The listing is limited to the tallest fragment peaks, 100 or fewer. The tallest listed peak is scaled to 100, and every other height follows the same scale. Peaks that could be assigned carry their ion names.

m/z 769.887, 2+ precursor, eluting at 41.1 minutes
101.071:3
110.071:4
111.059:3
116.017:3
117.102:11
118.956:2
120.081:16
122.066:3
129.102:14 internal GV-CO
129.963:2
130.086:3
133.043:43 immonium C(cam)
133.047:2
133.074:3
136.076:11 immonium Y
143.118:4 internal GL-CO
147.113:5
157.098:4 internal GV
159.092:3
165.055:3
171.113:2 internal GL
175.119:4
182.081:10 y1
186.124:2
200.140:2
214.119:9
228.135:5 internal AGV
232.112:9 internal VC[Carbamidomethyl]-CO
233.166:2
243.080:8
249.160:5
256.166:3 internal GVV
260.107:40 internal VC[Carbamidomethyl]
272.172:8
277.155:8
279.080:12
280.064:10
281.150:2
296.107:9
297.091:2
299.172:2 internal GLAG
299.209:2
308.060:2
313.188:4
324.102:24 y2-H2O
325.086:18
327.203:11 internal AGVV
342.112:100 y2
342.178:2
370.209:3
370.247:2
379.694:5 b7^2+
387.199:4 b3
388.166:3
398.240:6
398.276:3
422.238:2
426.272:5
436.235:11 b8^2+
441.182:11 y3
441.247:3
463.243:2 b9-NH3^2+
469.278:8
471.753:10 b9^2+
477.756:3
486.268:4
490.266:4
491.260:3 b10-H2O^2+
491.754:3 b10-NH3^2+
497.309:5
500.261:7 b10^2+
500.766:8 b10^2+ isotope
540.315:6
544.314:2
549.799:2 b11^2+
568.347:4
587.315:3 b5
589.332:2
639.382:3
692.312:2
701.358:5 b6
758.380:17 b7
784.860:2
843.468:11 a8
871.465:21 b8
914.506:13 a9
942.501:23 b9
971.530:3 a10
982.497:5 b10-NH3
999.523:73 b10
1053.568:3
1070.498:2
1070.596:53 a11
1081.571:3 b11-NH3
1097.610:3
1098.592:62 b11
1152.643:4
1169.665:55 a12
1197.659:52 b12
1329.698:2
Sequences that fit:
  RTELSNGLAGVVC[Carbamidomethyl]Y, probability 99%
PTMs: carbamidomethylation on C13
Elemental formula: C65H107N19O22S
Calculated mass: 1537.7559 Da
Bond coverage: 10 of 13
Taxon: Mus musculus
Termini: one end was not made by the enzyme
Stretches of unproven order: R1-E3, L4-S5

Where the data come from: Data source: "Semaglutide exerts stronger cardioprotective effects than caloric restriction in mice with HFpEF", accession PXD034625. The sample was taken from Mus musculus. Protease for the digest: trypsin. Fragmentation was carried out by HCD.